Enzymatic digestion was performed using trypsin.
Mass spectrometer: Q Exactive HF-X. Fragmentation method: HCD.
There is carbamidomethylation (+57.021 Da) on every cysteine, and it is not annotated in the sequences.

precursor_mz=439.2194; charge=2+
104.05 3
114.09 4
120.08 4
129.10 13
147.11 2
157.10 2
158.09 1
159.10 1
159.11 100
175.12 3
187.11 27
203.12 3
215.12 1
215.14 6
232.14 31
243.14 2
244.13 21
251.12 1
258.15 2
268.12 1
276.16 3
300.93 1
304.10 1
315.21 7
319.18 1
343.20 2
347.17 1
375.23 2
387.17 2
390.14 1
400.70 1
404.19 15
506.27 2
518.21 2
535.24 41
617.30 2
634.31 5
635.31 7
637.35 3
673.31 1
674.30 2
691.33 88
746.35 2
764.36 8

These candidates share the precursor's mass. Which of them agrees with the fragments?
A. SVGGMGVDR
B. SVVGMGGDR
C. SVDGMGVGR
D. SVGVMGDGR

D
Matched b and y ions: 5 for A, 8 for B, 4 for C and 11 for D.

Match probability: 0.99
Assigned peaks:
* 104.05 = M immonium
* 129.10 = int VG-CO
* 157.10 = int VG
* 158.09 = y1-NH3
* 159.11 = a2
* 175.12 = y1
* 187.11 = b2
* 215.12 = y2-NH3
* 232.14 = y2
* 244.13 = b3
* 268.12 = y5++
* 304.10 = int MGD
* 315.21 = a4
* 343.20 = b4
* 347.17 = y3
* 387.17 = y4-NH3
* 404.19 = y4
* 518.21 = y5-NH3
* 535.24 = y5
* 634.31 = y6
* 673.31 = y7-H2O
* 674.30 = y7-NH3
* 691.33 = y7